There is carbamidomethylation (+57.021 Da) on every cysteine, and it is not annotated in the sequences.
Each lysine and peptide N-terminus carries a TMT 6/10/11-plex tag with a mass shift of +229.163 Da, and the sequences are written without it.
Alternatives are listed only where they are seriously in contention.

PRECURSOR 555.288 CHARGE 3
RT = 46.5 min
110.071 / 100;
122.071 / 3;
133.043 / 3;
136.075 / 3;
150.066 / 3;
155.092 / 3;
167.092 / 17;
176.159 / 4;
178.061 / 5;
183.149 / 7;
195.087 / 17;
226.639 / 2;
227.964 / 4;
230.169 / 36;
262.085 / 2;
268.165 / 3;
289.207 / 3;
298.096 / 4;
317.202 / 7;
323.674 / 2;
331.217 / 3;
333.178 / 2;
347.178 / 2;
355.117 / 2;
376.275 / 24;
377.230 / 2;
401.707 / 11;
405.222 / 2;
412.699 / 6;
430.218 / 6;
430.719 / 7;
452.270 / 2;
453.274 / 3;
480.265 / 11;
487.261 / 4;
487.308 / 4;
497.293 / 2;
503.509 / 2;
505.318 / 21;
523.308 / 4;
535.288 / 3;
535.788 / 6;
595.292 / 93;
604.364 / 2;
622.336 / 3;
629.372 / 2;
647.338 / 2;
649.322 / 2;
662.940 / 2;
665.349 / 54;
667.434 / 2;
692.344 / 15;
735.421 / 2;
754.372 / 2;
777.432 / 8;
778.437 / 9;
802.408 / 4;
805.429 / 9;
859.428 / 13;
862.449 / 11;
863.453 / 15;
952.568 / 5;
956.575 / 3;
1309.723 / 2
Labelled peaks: 110.071: immonium H, 595.292: b3, 665.349: y3, 230.169: whole tag, 376.275: y1, 505.318: y2, 167.092: int. GH-28, 195.087: int. GH, 692.344: b4, 859.428: y5, 862.449: b6, 480.265: b2, 401.707: y4^2, 805.429: b5, 777.432: a5, 317.202: b1, 430.719: y5^2+i, 430.218: y5^2, 802.408: y4, 298.096: int. HC, 487.308: y2-18, 268.165: int. PIG, 289.207: a1, 136.075: immonium Y, 535.288: y7^2, 133.043: immonium C(cam), 452.270: a2, 355.117: int. GHC, 405.222: int. PIGH, 647.338: y3-18, 333.178: y3^2
Suggested sequence: SYDPIGHCEK (0.99)
Mods: only the fixed ones
Chemical formula: C67[13C]8H116N16[15N]2O22S
Explained intensity: 81%
Bonds covered: 9 of 9
Source protein: Proteasome subunit beta type-1 (Prosbeta6, P40304)
Location: 143-152
Termini: one end was not made by the enzyme

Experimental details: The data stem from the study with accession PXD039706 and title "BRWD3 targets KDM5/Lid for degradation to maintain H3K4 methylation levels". Source species: Drosophila melanogaster. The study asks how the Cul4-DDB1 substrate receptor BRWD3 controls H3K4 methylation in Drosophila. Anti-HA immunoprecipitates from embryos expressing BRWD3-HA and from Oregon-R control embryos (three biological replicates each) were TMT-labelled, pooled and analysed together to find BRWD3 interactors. The sample: material: embryos; time: 18-24 h after egg laying; extract: anti-HA immunoprecipitation; mixed conditions: BRWD3-HA IP and Oregon-R control IP, 3 replicates each. Peptides were produced with trypsin as the protease. The mass spectrometer used was Orbitrap Fusion, with HCD as the fragmentation method.